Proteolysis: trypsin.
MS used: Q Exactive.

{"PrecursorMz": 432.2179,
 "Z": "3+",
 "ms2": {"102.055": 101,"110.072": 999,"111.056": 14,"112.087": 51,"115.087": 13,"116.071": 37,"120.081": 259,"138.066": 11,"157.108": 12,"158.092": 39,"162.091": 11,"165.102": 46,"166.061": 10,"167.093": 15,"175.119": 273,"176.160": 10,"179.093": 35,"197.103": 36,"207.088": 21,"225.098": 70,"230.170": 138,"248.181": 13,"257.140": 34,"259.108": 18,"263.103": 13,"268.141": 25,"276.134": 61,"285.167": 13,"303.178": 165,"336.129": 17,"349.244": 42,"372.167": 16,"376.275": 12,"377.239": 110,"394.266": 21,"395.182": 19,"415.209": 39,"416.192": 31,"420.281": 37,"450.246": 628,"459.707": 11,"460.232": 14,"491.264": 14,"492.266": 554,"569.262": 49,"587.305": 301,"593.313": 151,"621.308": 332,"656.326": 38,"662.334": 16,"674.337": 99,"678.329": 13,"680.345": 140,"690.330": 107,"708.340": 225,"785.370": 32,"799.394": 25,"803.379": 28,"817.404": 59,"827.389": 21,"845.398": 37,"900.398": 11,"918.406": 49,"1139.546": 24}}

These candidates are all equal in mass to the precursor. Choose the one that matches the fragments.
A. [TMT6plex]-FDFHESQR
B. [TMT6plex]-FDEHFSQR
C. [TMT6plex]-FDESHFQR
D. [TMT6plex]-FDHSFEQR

Candidate C, [TMT6plex]-FDESHFQR. Matched b and y ion counts: 7 for A, 9 for B, 13 for C and 7 for D.

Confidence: confident, 99%
Fragment assignments:
| m/z | ion |
|---|---|
| 175.119 | y1 |
| 303.178 | y2 |
| 450.246 | y3 |
| 587.305 | y4 |
| 674.337 | y5 |
| 803.379 | y6 |
| 918.406 | y7 |
| 459.707 | y7^2 |
| 377.239 | b1 |
| 492.266 | b2 |
| 621.308 | b3 |
| 708.340 | b4 |
| 845.398 | b5 |
| 157.108 | y1-H2O |
| 158.092 | y1-NH3 |
| 285.167 | y2-H2O |
| 656.326 | y5-H2O |
| 785.370 | y6-H2O |
| 900.398 | y7-H2O |
| 690.330 | b4-H2O |
| 827.389 | b5-H2O |
| 349.244 | a1 |
| 593.313 | a3 |
| 680.345 | a4 |
| 817.404 | a5 |
| 197.103 | internal-SH-CO |
| 207.088 | internal-SH-H2O |
| 225.098 | internal-SH |
| 276.134 | internal-FQ |
| 372.167 | internal-SHF |
| 102.055 | E immonium |
| 110.072 | H immonium |
| 112.087 | R-NH3 immonium |
| 120.081 | F immonium |
| 230.170 | cleaved tag |